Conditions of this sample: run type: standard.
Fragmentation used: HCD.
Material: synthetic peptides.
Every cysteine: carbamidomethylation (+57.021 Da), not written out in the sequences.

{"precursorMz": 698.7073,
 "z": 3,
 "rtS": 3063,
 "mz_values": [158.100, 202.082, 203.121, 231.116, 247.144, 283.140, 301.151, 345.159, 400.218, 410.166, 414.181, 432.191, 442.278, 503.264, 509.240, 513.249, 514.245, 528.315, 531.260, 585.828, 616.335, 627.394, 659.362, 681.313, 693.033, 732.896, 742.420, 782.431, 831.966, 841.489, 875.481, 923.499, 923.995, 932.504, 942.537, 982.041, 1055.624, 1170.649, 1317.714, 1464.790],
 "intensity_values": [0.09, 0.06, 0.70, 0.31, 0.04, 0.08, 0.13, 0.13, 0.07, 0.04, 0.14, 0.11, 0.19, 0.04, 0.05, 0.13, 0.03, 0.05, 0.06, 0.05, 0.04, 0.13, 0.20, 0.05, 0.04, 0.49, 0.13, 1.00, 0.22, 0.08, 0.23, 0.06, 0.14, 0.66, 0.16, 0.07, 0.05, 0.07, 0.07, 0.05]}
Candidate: MVNSVVFFDITVDGKPLGR - 99%
Modified residues: none
Monoisotopic mass: 2093.0979 Da
Bond coverage: 14 of 18
Measured neutral mass: 2093.100 Da
Ions assigned:
int(NS): 202.08
a2: 203.12
b2: 231.12
int(VF): 247.14
int(VNS-H2O): 283.14
int(VNS): 301.15
b3: 345.16
int(VNSV): 400.22
b4-H2O: 414.18
b4: 432.19
y4: 442.28
a5: 503.26
int(VFFD): 509.24
b5-H2O: 513.25
y10++: 528.32
b5: 531.26
y11++: 585.83
y6: 627.39
y12++: 659.36
p-NH3+++: 693.03
y13++: 732.90
y7: 742.42
y14++: 782.43
y15++: 831.97
y8: 841.49
y16++: 875.48
y17-H2O++: 923.50
y17-NH3++: 924.00
y17++: 932.50
y9: 942.54
y18++: 982.04
y10: 1055.62
y11: 1170.65
y12: 1317.71
y13: 1464.79